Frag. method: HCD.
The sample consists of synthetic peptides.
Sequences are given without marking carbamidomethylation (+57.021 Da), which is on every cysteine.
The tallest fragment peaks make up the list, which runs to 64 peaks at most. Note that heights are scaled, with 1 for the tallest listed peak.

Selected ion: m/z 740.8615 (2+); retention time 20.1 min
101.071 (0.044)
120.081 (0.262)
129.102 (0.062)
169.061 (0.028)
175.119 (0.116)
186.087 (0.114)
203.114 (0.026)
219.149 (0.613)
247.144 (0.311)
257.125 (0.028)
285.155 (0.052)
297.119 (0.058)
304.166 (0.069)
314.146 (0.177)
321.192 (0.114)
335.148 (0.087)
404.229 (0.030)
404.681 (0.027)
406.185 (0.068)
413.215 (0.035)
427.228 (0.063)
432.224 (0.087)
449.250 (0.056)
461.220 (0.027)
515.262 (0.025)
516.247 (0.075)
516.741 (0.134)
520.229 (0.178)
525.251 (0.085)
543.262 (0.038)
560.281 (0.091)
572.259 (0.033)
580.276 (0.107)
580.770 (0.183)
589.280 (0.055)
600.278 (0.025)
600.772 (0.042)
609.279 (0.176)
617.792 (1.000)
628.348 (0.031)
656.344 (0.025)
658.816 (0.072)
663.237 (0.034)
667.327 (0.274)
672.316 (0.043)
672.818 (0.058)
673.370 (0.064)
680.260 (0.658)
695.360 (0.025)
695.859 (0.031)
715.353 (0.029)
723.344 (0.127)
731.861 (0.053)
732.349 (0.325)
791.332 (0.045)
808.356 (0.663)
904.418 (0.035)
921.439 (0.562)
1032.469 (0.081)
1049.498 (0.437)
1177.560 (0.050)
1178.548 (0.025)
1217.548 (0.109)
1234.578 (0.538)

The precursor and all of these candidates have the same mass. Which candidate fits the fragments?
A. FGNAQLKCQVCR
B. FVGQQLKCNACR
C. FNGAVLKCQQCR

B, that is, FVGQQLKCNACR.

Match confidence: 0.99
Peak annotations:
ion	m/z
imm(Q)	101.07
imm(F)	120.08
y1	175.12
int. GQ	186.09
a2	219.15
b2	247.14
int. QQ	257.13
int. VGQ	285.16
b3	304.17
int. GQQ	314.15
y2	335.15
a4	404.23
y6++	404.68
y3	406.19
int. VGQQ	413.22
int. GQQL	427.23
b4	432.22
y7++	461.22
y8-NH3++	516.74
y4	520.23
y8++	525.25
b5	560.28
y9-NH3++	580.77
y9++	589.28
y10-NH3++	609.28
y10++	617.79
b6-NH3	656.34
y11-NH3++	658.82
y5-NH3	663.24
y11++	667.33
b6	673.37
y5	680.26
prec-H2O++	731.86
prec-NH3++	732.35
y6-NH3	791.33
y6	808.36
y7-NH3	904.42
y7	921.44
y8-NH3	1032.47
y8	1049.50
y9	1177.56
y10-NH3	1217.55
y10	1234.58